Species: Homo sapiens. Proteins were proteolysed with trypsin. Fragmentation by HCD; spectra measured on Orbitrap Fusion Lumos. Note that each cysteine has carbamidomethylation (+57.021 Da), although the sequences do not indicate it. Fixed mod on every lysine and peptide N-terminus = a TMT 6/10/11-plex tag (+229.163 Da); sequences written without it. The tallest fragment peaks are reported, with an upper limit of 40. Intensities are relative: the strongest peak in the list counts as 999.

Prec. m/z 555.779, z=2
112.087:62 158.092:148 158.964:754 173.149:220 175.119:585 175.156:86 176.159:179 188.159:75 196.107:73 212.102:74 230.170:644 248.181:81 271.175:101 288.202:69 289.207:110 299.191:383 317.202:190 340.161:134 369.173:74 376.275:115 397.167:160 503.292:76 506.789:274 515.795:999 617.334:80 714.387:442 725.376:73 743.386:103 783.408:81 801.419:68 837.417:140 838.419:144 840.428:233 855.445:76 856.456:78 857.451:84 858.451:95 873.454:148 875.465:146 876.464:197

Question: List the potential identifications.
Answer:
1. S[+79.9663]PNQSLR | 0.99

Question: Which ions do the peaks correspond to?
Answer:
- 175.119: y1 +R
- 288.202: y2 +L
- 503.292: y4 +QS
- 617.334: y5 +N
- 714.387: y6 +P
- 397.167: b1 +S[+79.9663]
- 158.092: y1-NH3
- 271.175: y2-NH3
- 725.376: b5-H3PO4
- 369.173: a1
- 506.789: precursor-H3PO4^2
- 340.161: PNQ internal
- 112.087: imm(R-NH3)
- 230.170: intact tag